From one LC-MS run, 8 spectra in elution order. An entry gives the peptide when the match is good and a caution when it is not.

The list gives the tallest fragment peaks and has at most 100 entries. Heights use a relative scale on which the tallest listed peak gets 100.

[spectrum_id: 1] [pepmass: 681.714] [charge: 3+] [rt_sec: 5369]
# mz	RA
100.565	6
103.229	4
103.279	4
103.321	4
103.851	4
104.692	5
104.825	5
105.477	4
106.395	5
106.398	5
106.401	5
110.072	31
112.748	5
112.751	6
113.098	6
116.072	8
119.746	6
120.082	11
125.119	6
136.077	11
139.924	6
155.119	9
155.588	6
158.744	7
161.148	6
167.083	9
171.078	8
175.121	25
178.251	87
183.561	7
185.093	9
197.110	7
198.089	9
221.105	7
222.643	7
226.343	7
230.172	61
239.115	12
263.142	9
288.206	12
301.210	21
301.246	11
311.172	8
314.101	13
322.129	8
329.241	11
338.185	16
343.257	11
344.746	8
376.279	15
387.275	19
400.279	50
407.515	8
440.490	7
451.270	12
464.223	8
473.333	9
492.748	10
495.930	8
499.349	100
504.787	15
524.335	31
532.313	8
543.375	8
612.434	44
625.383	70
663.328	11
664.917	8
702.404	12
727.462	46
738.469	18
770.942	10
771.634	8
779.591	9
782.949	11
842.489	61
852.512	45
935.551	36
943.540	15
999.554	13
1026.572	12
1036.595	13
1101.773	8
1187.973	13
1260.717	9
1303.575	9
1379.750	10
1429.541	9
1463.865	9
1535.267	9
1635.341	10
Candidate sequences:
1. [+229.1629]-AVVIDDTTM[+15.9949]NITHVIR: near certain, 99%
Modified residues: a TMT 6/10/11-plex tag on the N-terminus and oxidation on M9 | Formula: C85[13C]4H152N23[15N]O28S | Calculated mass: 2042.1033 Da | Explained intensity: 55% | Backbone bonds with an ion: 15 of 15 | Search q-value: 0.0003 | Protein match: Glutamate--tRNA ligase (gltX, Q250Q8) | Location: 196-211
Peak labels: 175.12 [y1 +R], 288.21 [y2 +I], 387.28 [y3 +V], 524.34 [y4 +H], 625.38 [y5 +T], 738.47 [y6 +I], 852.51 [y7 +N], 999.55 [y8 +M[+15.9949]], 301.21 [b1 +[+229.1629]-A], 400.28 [b2 +V], 499.35 [b3 +V], 612.43 [b4 +I], 727.46 [b5 +D], 842.49 [b6 +D], 943.54 [b7 +T], 935.55 [y8-CH4SO], 1036.60 [y9-CH4SO], 1026.57 [b8-H2O], 221.11 [internal-TH-H2O], 239.12 [internal-TH], 338.19 [internal-THV], 451.27 [internal-ITHV], 110.07 [imm H], 230.17 [tag ion]

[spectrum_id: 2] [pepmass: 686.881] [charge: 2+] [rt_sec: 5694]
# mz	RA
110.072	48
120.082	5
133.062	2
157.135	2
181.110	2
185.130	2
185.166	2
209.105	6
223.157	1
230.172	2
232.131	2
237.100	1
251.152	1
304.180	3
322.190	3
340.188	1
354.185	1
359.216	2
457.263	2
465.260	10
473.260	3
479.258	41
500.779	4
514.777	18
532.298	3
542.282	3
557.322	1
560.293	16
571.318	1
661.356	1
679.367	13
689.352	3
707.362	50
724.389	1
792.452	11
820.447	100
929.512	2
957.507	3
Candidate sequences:
1. [+229.1629]-ENSFLHALVN: near certain, 99%
Modified residues: a TMT 6/10/11-plex tag on the N-terminus | Formula: C59[13C]4H98N15[15N]O18 | Calculated mass: 1371.7350 Da | Explained intensity: 93% | Backbone bonds with an ion: 9 of 9 | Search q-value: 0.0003 | Protein match: Cobyrinic acid ac-diamide synthase (Dhaf_2799, B8FXA4) | Location: 116-125
Peak labels: 133.06 [y1 +N], 232.13 [y2 +V], 359.22 [b1 +[+229.1629]-E], 473.26 [b2 +N], 560.29 [b3 +S], 707.36 [b4 +F], 820.45 [b5 +L], 957.51 [b6 +H], 479.26 [b6++], 514.78 [b7++ +A], 571.32 [b8++ +L], 542.28 [b3-H2O], 689.35 [b4-H2O], 532.30 [a3], 679.37 [a4], 792.45 [a5], 929.51 [a6], 157.14 [internal-AL-CO], 181.11 [internal-HA-CO], 185.13 [internal-AL], 209.11 [internal-HA], 223.16 [internal-LH-CO], 251.15 [internal-LH], 322.19 [internal-LHA], 110.07 [imm H], 120.08 [imm F], 230.17 [tag ion]

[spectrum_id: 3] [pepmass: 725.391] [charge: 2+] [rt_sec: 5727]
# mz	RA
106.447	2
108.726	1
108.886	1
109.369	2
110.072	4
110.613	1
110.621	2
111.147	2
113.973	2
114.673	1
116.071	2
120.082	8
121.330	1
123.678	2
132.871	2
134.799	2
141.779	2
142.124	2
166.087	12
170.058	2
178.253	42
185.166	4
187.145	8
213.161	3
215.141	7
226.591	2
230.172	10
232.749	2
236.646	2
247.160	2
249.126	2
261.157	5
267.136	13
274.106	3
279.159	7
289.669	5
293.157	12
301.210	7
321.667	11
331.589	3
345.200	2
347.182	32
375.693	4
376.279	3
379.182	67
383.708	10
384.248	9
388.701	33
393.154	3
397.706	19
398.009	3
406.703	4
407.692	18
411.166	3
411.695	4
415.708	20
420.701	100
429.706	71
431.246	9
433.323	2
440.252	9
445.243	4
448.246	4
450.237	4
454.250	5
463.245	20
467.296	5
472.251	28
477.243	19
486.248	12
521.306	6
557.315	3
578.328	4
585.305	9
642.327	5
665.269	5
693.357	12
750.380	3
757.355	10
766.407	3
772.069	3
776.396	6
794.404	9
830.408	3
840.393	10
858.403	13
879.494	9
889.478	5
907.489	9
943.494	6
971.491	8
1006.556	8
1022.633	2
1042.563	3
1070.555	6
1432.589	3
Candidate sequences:
1. [+229.1629]-AM[+15.9949]HGDTIVLTF: near certain, 99%
Modified residues: a TMT 6/10/11-plex tag on the N-terminus and oxidation on M2 | Formula: C62[13C]4H105N14[15N]O19S | Calculated mass: 1448.7536 Da | Explained intensity: 55% | Backbone bonds with an ion: 10 of 10 | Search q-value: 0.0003 | Protein match: Ig domain protein group 2 domain protein (Dhaf_0685, B8FVW3) | Location: 241-251
Peak labels: 166.09 [y1 +F], 267.14 [y2 +T], 301.21 [b1 +[+229.1629]-A], 448.25 [b2 +M[+15.9949]], 585.31 [b3 +H], 642.33 [b4 +G], 757.36 [b5 +D], 379.18 [b5++], 858.40 [b6 +T], 429.71 [b6++], 971.49 [b7 +I], 486.25 [b7++], 1070.56 [b8 +V], 249.13 [y2-H2O], 384.25 [b2-CH4SO], 521.31 [b3-CH4SO], 578.33 [b4-CH4SO], 693.36 [b5-CH4SO], 794.40 [b6-CH4SO], 840.39 [b6-H2O], 420.70 [b6-H2O++], 907.49 [b7-CH4SO], 477.24 [b7-H2O++], 1006.56 [b8-CH4SO], 557.32 [a3], 830.41 [a6], 943.49 [a7], 1042.56 [a8], 185.17 [internal-IV-CO], 187.15 [internal-TI-CO], 213.16 [internal-IV], 215.14 [internal-TI], 274.11 [internal-GDT], 411.17 [internal-HGDT], 110.07 [imm H], 120.08 [imm F], 230.17 [tag ion]

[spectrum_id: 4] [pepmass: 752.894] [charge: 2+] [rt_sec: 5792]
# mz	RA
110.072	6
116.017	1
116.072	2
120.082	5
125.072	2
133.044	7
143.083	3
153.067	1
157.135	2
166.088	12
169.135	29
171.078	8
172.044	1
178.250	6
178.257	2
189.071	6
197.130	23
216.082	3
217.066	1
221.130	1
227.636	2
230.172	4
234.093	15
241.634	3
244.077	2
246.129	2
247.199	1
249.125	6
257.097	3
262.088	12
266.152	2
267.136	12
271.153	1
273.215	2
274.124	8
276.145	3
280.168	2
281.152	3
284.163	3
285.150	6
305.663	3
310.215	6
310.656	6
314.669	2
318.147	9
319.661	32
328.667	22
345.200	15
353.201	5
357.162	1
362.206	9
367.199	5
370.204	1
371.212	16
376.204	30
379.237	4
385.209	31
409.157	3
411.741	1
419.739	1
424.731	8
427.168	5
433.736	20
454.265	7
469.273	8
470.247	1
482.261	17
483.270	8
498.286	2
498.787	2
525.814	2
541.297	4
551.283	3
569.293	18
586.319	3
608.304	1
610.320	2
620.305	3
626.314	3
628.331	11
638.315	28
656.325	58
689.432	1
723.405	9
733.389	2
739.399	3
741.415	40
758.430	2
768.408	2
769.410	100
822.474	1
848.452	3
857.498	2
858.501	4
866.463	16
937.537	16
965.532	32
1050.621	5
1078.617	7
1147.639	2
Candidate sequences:
1. [+229.1629]-DHSSLPVIC[+57.0215]TF: near certain, 99%
Modified residues: a TMT 6/10/11-plex tag on the N-terminus and carbamidomethylation on C9 | Formula: C64[13C]4H106N15[15N]O20S | Calculated mass: 1503.7595 Da | Explained intensity: 72% | Backbone bonds with an ion: 10 of 10 | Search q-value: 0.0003 | Protein match: Homocysteine S-methyltransferase (Dhaf_0839, B8FX16) | Location: 157-167
Peak labels: 166.09 [y1 +F], 267.14 [y2 +T], 427.17 [y3 +C[+57.0215]], 345.20 [b1 +[+229.1629]-D], 482.26 [b2 +H], 569.29 [b3 +S], 656.33 [b4 +S], 769.41 [b5 +L], 385.21 [b5++], 866.46 [b6 +P], 433.74 [b6++], 965.53 [b7 +V], 483.27 [b7++], 1078.62 [b8 +I], 249.13 [y2-H2O], 409.16 [y3-H2O], 551.28 [b3-H2O], 638.32 [b4-H2O], 376.20 [b5-H2O++], 848.45 [b6-H2O], 424.73 [b6-H2O++], 454.27 [a2], 541.30 [a3], 628.33 [a4], 741.42 [a5], 937.54 [a7], 1050.62 [a8], 169.14 [internal-PV-CO], 197.13 [internal-PV], 234.09 [internal-C[+57.0215]T-CO], 244.08 [internal-C[+57.0215]T-H2O], 246.13 [internal-IC[+57.0215]-CO], 262.09 [internal-C[+57.0215]T], 274.12 [internal-IC[+57.0215]], 310.22 [internal-LPV], 470.25 [internal-PVIC[+57.0215]], 110.07 [imm H], 120.08 [imm F], 133.04 [imm C(cam)], 230.17 [tag ion]

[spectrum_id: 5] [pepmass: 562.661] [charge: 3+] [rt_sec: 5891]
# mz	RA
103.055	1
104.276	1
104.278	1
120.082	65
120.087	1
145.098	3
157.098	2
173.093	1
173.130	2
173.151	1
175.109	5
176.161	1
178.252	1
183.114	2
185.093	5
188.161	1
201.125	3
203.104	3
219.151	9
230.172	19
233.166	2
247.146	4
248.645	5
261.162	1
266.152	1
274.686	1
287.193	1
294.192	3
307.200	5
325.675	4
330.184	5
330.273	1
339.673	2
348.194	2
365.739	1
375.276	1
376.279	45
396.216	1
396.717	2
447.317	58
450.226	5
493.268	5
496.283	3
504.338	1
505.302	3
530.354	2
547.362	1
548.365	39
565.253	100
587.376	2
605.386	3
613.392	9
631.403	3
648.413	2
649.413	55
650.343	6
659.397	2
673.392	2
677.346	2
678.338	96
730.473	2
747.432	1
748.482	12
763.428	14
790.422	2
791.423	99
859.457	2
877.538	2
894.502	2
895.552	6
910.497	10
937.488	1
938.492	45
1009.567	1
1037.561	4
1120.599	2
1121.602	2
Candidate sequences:
1. [+229.1629]-GM[+31.9898]DIIFVTTAK[+229.1629]: very likely, 90%
Modified residues: a TMT 6/10/11-plex tag on the N-terminus, dioxidation on M2 and a TMT 6/10/11-plex tag on K11 | Formula: C70[13C]8H130N14[15N]2O22S | Calculated mass: 1684.9475 Da | Explained intensity: 90% | Backbone bonds with an ion: 10 of 10 | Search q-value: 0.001 | Protein match: Large ribosomal subunit protein uL5 (rplE, B8G1X8) | Location: 151-161
Peak labels: 376.28 [y1 +K[+229.1629]], 447.32 [y2 +A], 548.37 [y3 +T], 274.69 [y3++], 649.41 [y4 +T], 748.48 [y5 +V], 895.55 [y6 +F], 287.19 [b1 +[+229.1629]-G], 450.23 [b2 +M[+31.9898]], 565.25 [b3 +D], 678.34 [b4 +I], 791.42 [b5 +I], 938.49 [b6 +F], 1037.56 [b7 +V], 530.35 [y3-H2O], 631.40 [y4-H2O], 730.47 [y5-H2O], 365.74 [y5-H2O++], 877.54 [y6-H2O], 1120.60 [b8-H2O], 650.34 [a4], 763.43 [a5], 910.50 [a6], 1009.57 [a7], 145.10 [internal-TA-CO], 173.09 [internal-TA], 173.13 [internal-VT-CO], 175.11 [internal-TT-CO], 183.11 [internal-VT-H2O], 185.09 [internal-TT-H2O], 201.13 [internal-VT], 203.10 [internal-TT], 219.15 [internal-FV-CO], 233.17 [internal-IF-CO], 247.15 [internal-FV], 261.16 [internal-IF], 330.18 [internal-FVT-H2O], 348.19 [internal-FVT], 120.08 [imm F], 230.17 [tag ion], 1121.60 [b8-H2O 13C]

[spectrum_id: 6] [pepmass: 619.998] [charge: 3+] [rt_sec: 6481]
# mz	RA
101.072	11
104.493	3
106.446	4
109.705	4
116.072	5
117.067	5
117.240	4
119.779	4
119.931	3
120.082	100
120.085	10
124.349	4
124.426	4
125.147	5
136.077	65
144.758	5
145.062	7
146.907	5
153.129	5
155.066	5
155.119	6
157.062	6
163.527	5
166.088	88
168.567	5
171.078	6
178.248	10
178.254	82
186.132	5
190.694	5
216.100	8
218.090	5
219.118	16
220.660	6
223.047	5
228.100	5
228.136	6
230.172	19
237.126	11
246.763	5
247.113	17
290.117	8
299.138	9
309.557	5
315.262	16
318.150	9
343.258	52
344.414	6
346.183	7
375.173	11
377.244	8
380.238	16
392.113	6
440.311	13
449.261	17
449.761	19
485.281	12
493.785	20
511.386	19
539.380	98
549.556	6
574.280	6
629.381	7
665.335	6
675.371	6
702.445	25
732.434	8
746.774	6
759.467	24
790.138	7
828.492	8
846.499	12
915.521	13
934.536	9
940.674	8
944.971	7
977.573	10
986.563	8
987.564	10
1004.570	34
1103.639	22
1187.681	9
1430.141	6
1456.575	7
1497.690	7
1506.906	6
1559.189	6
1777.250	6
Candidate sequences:
1. [+229.1629]-LPVYGSSAVM[+15.9949]VQSGAF: near certain, 99%
Modified residues: a TMT 6/10/11-plex tag on the N-terminus and oxidation on M10 | Formula: C81[13C]4H133N18[15N]O25S | Calculated mass: 1856.9545 Da | Explained intensity: 59% | Backbone bonds with an ion: 10 of 15 | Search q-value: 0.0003 | Protein match: ABC transporter substrate-binding protein (Dhaf_1947, B8FR72) | Location: 246-261
Peak labels: 166.09 [y1 +F], 237.13 [y2 +A], 343.26 [b1 +[+229.1629]-L], 440.31 [b2 +P], 539.38 [b3 +V], 702.45 [b4 +Y], 759.47 [b5 +G], 846.50 [b6 +S], 1004.57 [b8 +SA], 1103.64 [b9 +V], 828.49 [b6-H2O], 915.52 [b7-H2O], 986.56 [b8-H2O], 315.26 [a1], 511.39 [a3], 117.07 [internal-GS-CO], 145.06 [internal-GS], 216.10 [internal-QS], 219.12 [internal-VM[+15.9949]-CO], 228.14 [internal-VQ], 247.11 [internal-VM[+15.9949]], 318.15 [internal-AVM[+15.9949]], 346.18 [internal-VM[+15.9949]V], 375.17 [internal-M[+15.9949]VQ], 101.07 [imm Q], 120.08 [imm F], 136.08 [imm Y], 230.17 [tag ion]

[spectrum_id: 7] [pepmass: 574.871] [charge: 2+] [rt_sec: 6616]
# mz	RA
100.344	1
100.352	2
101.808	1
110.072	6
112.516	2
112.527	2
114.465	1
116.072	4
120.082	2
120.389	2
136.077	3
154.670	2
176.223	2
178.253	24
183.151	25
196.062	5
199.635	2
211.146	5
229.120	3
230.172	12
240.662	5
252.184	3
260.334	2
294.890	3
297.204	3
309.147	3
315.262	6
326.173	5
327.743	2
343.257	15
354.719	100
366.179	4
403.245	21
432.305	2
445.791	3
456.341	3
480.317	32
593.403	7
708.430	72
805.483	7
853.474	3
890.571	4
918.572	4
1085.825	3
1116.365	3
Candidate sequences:
1. [+229.1629]-IHIDPLVI: likely, 80%
2. [+229.1629]-IHLDPLVL: long shot, 15%
Peak labels (best match): 343.26 [b1 +[+229.1629]-I], 480.32 [b2 +H], 593.40 [b3 +I], 708.43 [b4 +D], 354.72 [b4++], 805.48 [b5 +P], 403.25 [b5++], 918.57 [b6 +L], 315.26 [a1], 890.57 [a6], 183.15 [internal-PL-CO], 211.15 [internal-PL], 229.12 [internal-ID], 326.17 [internal-IDP], 366.18 [internal-HID], 110.07 [imm H], 230.17 [tag ion]

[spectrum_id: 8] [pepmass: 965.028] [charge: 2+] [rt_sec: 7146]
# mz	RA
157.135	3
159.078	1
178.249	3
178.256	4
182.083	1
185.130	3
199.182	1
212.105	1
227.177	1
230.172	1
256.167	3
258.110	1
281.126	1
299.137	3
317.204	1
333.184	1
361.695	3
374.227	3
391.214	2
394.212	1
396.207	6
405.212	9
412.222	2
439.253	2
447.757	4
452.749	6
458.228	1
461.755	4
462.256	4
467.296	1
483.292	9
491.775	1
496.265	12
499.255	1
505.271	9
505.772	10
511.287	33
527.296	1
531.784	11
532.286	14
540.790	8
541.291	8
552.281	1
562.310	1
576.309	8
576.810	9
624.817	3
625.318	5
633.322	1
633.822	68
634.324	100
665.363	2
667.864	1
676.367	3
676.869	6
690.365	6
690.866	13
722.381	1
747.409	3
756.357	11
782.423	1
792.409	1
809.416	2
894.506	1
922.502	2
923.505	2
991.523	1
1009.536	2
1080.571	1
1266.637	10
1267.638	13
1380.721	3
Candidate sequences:
1. [+229.1629]-SGHPGGSLSAADILAALY: near certain, 99%
Modified residues: a TMT 6/10/11-plex tag on the N-terminus | Formula: C83[13C]4H138N21[15N]O27 | Calculated mass: 1928.0206 Da | Explained intensity: 79% | Backbone bonds with an ion: 14 of 17 | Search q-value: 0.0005 | Protein match: Transketolase domain protein (Dhaf_4745, B8FYY8) | Location: 27-44
Peak labels: 182.08 [y1 +Y], 317.20 [b1 +[+229.1629]-S], 374.23 [b2 +G], 511.29 [b3 +H], 665.36 [b5 +PG], 722.38 [b6 +G], 809.42 [b7 +S], 922.50 [b8 +L], 1009.54 [b9 +S], 505.27 [b9++], 1080.57 [b10 +A], 540.79 [b10++], 576.31 [b11++ +A], 1266.64 [b12 +D], 633.82 [b12++], 690.37 [b13++ +I], 782.42 [b15++ +LA], 991.52 [b9-H2O], 496.27 [b9-H2O++], 531.78 [b10-H2O++], 624.82 [b12-H2O++], 483.29 [a3], 894.51 [a8], 157.14 [internal-LA-CO], 159.08 [internal-SA], 185.13 [internal-LA], 199.18 [internal-IL-CO], 212.11 [internal-PGG], 227.18 [internal-IL], 256.17 [internal-LAA], 258.11 [internal-AAD], 299.14 [internal-PGGS], 412.22 [internal-PGGSL], 499.26 [internal-PGGSLS], 230.17 [tag ion], 505.77 [b9++ 13C], 532.29 [b10-H2O++ 13C], 541.29 [b10++ 13C], 576.81 [b11++ 13C], 625.32 [b12-H2O++ 13C], 634.32 [b12++ 13C], 923.51 [b8 13C], 1267.64 [b12 13C]

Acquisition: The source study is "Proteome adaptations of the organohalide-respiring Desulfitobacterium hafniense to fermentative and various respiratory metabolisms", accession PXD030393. Sample organism: Desulfitobacterium hafniense DCB-2. Conditions of this sample: strain: DCB-2; material: cells; extract: OFF-Gel peptide fraction; fraction: 04. enzyme=trypsin. Spectra from Orbitrap Fusion Lumos, fragmentation method HCD.